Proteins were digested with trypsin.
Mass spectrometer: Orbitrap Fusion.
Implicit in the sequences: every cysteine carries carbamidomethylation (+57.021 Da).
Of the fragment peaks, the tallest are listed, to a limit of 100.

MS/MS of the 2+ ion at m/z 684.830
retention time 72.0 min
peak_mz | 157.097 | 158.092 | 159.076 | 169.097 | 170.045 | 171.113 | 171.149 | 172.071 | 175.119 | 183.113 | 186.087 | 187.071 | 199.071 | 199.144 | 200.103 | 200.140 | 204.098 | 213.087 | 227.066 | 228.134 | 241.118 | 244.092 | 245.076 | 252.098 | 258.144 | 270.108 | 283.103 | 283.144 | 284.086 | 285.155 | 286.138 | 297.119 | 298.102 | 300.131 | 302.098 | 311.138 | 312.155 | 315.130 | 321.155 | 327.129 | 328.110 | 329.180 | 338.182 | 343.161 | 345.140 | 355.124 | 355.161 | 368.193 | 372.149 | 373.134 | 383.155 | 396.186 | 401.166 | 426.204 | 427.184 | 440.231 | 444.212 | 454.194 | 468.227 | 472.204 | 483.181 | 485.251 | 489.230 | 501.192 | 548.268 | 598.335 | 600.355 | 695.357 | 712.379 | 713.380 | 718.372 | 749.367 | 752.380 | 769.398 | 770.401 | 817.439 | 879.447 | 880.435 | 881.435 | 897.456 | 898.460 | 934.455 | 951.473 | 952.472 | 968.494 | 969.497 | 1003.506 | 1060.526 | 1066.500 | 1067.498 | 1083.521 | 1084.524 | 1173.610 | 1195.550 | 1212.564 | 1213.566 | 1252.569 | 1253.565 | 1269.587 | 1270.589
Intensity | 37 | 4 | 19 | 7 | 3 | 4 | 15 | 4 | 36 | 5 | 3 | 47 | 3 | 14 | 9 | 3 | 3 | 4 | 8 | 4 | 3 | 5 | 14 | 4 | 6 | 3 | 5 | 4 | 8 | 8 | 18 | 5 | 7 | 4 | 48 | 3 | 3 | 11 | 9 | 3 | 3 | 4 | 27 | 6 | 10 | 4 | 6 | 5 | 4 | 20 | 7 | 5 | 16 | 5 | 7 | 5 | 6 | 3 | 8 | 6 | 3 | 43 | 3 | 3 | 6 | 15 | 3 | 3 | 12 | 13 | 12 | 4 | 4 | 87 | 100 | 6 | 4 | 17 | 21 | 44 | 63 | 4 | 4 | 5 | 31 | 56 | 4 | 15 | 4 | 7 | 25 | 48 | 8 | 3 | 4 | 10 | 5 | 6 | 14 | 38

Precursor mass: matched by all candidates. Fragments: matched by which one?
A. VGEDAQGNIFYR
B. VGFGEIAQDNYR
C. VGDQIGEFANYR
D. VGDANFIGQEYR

A: VGEDAQGNIFYR.

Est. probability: 99%
Peak annotations:
- 157.097: b2
- 158.092: y1-NH3
- 175.119: y1
- 258.144: a3
- 284.086: int GED-H2O
- 285.155: int GNI
- 286.138: b3
- 300.131: int QGN
- 302.098: int GED
- 315.130: int DAQ
- 321.155: y2-NH3
- 338.182: y2
- 372.149: int DAQG
- 373.134: int GEDA
- 383.155: b4-H2O
- 401.166: b4
- 444.212: a5
- 454.194: b5-H2O
- 468.227: y3-NH3
- 472.204: b5
- 485.251: y3
- 598.335: y4
- 695.357: y5-NH3
- 712.379: y5
- 769.398: y6
- 880.435: y7-NH3
- 897.456: y7
- 951.473: y8-NH3
- 968.494: y8
- 1066.500: y9-NH3
- 1083.521: y9
- 1212.564: y10
- 1252.569: y11-NH3
- 1253.565: y11-NH3 iso1
- 1269.587: y11